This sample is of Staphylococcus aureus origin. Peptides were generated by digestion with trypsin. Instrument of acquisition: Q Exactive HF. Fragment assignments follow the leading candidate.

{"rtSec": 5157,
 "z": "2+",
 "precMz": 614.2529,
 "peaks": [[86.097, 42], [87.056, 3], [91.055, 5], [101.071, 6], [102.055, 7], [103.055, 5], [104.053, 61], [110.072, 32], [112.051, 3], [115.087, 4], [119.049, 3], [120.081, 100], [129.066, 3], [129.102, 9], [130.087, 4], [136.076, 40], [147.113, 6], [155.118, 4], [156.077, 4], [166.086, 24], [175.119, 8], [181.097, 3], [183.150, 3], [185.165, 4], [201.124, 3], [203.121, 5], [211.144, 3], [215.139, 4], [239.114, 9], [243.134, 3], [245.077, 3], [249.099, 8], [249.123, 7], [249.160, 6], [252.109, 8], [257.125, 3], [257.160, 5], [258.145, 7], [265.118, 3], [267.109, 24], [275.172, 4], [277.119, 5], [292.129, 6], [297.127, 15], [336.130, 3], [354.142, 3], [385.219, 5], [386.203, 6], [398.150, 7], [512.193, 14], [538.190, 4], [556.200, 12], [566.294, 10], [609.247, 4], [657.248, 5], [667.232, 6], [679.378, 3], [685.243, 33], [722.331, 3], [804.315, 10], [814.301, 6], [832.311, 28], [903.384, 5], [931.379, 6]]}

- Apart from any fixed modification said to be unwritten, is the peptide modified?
  The answer is no.

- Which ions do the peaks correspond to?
  102.055 (immonium E); 104.053 (immonium M); 110.072 (immonium H); 120.081 (immonium F); 166.086 (y(1)); 239.114 (a(2)); 245.077 (int. DE); 249.099 (b(2)-H2O); 249.123 (int. EF-CO); 267.109 (b(2)); 277.119 (int. EF); 297.127 (y(2)); 336.130 (b(3)-H2O); 354.142 (b(3)); 538.190 (b(5)-H2O); 556.200 (b(5)); 657.248 (a(6)); 667.232 (b(6)-H2O); 685.243 (b(6)); 804.315 (a(7)); 814.301 (b(7)-H2O); 832.311 (b(7)); 903.384 (a(8)); 931.379 (b(8))

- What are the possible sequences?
  HESSDEFVMF 0.99

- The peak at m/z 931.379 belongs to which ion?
  The identity of the m/z 931.379 peak is b(8): the first 8 residues (HESSDEFV), charge 1+.

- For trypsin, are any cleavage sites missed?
  No site was missed.

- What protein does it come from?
  Acyl-CoA dehydrogenase (BN1321_50038, A0A0U1MXE0), residues 151 to 160 (other genes whose proteins hold it: 20).